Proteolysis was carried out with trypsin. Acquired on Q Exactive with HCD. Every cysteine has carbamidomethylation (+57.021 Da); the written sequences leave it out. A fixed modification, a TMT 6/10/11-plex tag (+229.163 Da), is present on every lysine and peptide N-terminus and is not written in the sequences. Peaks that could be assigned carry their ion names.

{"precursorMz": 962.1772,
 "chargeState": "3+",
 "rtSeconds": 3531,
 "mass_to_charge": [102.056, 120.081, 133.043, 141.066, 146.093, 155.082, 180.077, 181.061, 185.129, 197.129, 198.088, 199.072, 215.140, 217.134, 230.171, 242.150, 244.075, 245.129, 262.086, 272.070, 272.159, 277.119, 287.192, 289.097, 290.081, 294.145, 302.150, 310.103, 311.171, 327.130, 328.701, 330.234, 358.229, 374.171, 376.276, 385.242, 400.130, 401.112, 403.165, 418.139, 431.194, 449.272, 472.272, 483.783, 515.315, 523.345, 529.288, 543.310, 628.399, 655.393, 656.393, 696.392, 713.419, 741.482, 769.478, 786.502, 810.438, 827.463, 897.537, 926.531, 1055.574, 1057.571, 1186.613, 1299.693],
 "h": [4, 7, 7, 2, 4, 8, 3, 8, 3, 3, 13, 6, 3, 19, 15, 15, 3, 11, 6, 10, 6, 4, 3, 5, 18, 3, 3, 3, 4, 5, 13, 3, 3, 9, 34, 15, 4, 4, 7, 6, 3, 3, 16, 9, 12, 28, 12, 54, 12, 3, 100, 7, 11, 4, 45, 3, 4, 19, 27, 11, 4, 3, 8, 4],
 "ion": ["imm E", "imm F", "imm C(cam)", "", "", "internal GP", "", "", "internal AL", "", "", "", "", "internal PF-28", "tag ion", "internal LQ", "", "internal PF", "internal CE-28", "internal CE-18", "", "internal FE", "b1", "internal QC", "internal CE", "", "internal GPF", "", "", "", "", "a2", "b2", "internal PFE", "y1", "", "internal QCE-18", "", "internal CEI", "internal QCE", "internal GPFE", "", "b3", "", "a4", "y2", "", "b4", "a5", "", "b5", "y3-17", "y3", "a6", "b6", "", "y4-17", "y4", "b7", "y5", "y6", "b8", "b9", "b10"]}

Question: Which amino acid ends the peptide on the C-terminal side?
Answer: Lysine (K)

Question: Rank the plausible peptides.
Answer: GANALLQCEIAGTGPFEVNW(+3.99)FK
Confidence: 0.90

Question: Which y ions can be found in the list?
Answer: y1, y2, y3, y4, y5 and y6.

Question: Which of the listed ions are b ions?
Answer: b1, b2, b3, b4, b5, b6, b7, b8, b9 and b10.

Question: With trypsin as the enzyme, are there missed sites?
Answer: None were missed.

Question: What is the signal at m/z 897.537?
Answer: It is b7 at m/z 897.537: the first 7 residues (GANALLQ), charge 1+.